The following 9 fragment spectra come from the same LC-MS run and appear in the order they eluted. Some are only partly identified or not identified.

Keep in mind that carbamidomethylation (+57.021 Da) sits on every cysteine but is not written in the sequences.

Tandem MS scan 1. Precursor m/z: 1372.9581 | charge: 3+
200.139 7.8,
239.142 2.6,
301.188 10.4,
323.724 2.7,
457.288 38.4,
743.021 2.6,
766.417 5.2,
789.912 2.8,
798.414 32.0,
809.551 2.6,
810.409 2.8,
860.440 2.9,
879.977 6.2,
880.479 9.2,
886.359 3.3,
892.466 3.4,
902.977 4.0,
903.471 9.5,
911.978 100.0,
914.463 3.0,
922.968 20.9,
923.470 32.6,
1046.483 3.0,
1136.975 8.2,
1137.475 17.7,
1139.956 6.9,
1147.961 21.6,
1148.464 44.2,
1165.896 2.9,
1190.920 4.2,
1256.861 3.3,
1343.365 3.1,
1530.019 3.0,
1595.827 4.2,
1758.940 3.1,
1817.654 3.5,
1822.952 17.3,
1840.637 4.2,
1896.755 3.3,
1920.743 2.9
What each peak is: nothing assigned
Best candidate: no reliable match

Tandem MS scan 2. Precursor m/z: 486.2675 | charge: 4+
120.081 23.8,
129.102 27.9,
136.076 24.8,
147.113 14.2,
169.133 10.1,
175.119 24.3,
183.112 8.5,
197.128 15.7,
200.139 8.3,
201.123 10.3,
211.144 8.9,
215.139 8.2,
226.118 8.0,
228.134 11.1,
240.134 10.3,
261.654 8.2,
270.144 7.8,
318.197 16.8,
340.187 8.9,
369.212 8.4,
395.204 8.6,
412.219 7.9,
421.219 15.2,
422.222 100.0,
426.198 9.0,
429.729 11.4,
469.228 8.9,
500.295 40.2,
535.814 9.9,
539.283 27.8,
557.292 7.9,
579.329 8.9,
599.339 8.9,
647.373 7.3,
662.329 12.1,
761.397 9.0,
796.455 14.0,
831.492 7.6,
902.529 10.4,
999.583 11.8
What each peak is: 129.102 = y1-H2O, 147.113 = y1, 240.134 = int(APA), 270.144 = b5-H2O++, 426.198 = b4-H2O, 500.295 = y10++, 535.814 = y11++, 539.283 = b5-H2O, 557.292 = b5, 579.329 = y12++, 647.373 = y6, 831.492 = y8, 902.529 = y9, 999.583 = y10
Best candidate: EAKDLVESAPAALKEGVSK
Chance of being right: 90%
Molecular formula: C84H144N22O30
Mass error: -0.5 ppm
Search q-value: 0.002
Stretches of unproven order: E1-L5, V6-E7, A12-L13, K14-S18

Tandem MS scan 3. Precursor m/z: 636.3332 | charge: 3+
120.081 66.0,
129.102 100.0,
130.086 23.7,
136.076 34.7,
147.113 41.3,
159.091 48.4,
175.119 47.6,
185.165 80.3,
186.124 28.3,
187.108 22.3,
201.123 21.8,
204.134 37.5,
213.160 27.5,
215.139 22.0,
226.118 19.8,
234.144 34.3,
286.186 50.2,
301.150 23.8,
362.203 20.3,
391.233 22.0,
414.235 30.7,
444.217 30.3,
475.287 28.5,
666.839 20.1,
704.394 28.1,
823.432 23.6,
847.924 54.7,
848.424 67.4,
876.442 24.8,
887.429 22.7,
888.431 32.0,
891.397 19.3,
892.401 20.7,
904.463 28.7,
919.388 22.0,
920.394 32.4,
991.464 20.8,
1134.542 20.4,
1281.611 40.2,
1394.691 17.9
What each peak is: 120.081 = immonium F, 129.102 = y1-H2O, 130.086 = y1-NH3, 147.113 = y1, 159.091 = immonium W, 185.165 = a2, 213.160 = b2, 301.150 = int(DGK), 414.235 = int(LDGK), 444.217 = y7-NH3++, 847.924 = y14++, 848.424 = y14++ 13C, 887.429 = y7-NH3, 1134.542 = y9, 1281.611 = y10, 1394.691 = y11
Best candidate: VLDGKIFTEDNVDWKK
Chance of being right: 90%
Molecular formula: C87H135N21O27
Mass error: -3.1 ppm
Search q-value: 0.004
Stretches of unproven order: V1-L2, D3-K5, T8-K15

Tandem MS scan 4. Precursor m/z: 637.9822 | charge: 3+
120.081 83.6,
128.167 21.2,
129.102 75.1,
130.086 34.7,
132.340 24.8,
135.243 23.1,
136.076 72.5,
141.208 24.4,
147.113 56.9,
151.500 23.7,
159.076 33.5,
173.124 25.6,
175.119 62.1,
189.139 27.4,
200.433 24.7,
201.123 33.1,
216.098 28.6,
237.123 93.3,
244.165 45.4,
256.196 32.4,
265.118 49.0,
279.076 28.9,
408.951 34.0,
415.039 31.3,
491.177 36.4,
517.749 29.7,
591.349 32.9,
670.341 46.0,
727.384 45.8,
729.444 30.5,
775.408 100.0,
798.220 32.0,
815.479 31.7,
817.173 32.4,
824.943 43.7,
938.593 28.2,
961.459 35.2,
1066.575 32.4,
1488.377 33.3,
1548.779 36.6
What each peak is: nothing assigned
Best candidate: no peptide assigned

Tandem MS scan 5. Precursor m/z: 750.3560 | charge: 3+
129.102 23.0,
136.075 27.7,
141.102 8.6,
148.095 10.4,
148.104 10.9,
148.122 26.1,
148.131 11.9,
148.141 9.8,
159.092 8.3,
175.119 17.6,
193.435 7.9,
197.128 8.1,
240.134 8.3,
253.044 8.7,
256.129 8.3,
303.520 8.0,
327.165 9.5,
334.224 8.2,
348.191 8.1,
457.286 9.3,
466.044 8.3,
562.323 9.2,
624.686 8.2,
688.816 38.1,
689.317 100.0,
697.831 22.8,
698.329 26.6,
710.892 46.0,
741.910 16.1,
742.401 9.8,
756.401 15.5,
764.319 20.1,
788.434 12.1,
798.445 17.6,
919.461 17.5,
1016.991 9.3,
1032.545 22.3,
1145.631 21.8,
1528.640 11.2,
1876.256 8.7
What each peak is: nothing assigned
Best candidate: unknown

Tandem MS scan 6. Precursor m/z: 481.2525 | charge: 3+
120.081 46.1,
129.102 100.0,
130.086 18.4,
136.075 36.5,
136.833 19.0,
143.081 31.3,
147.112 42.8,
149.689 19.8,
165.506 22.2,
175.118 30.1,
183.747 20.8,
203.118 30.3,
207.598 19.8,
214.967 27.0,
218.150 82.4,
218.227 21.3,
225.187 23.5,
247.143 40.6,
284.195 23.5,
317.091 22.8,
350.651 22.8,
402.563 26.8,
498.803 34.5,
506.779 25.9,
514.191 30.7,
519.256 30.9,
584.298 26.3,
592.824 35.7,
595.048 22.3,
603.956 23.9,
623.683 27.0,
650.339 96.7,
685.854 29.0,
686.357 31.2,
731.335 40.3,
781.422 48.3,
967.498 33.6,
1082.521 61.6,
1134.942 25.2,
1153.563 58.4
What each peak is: 129.102 = y1-H2O, 130.086 = y1-NH3, 143.081 = b2, 147.112 = y1, 218.150 = y2, 514.191 = int(PDWD), 519.256 = y4, 592.824 = y10++, 650.339 = y11++, 685.854 = y12++, 686.357 = y12++ 13C, 731.335 = y6
Best candidate: AADALRLPDWDAK
Chance of being right: 99%
Molecular formula: C64H100N18O20
Mass error: -0.3 ppm
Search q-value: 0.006
Stretches of unproven order: A4-L7, P8-D9, W10-D11

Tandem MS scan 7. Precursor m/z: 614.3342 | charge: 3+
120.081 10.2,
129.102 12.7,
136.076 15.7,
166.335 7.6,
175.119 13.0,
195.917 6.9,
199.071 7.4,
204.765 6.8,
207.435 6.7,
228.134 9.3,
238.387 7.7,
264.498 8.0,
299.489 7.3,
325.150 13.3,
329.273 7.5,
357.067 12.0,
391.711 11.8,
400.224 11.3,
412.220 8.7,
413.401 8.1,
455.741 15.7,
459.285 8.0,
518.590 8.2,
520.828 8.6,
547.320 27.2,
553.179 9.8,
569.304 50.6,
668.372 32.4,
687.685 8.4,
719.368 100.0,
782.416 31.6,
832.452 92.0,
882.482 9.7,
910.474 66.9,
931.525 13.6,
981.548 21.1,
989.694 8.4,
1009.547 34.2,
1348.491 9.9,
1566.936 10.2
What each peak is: nothing assigned
Best candidate: no confident match

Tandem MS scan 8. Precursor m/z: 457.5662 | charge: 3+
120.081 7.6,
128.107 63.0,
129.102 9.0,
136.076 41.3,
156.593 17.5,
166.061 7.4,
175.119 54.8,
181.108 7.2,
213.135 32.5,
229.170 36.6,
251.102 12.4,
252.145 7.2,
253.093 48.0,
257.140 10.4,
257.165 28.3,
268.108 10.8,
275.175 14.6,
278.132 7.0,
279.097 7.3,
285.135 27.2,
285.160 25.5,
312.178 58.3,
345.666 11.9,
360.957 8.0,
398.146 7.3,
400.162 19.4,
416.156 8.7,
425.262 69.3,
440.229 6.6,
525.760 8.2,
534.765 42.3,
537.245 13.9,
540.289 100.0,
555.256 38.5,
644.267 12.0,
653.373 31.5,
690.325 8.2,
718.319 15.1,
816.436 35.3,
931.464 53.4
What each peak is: nothing assigned
Best candidate: unknown

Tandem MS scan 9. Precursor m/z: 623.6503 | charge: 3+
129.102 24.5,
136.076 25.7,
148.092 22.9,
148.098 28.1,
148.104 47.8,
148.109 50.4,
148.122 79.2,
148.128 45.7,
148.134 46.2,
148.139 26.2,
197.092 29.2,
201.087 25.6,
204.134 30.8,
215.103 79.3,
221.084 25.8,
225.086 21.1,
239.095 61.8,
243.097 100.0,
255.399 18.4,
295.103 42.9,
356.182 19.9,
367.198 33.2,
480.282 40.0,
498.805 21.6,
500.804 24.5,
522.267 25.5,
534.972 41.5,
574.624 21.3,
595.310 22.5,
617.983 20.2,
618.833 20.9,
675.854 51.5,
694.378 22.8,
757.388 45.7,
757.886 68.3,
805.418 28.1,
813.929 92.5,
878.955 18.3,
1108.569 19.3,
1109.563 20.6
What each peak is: nothing assigned
Best candidate: unidentified

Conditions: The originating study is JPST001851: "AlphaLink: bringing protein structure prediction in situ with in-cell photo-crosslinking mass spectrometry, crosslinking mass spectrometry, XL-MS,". Origin (species): Escherichia coli. The sample: run type: fraction series; strain: K12; material: cells; treatment: photo-leucine labelling and in-cell UV crosslinking; dose: 0.75 mM photo-leucine; time: 22 h growth; medium: M9 minimal medium with 0.2% glucose; extract: membrane fraction, crosslinked peptides enriched by SCX and SEC; fraction: SCX20_SEC10. Enzyme used for proteolysis: trypsin. MS used: Orbitrap Fusion Lumos.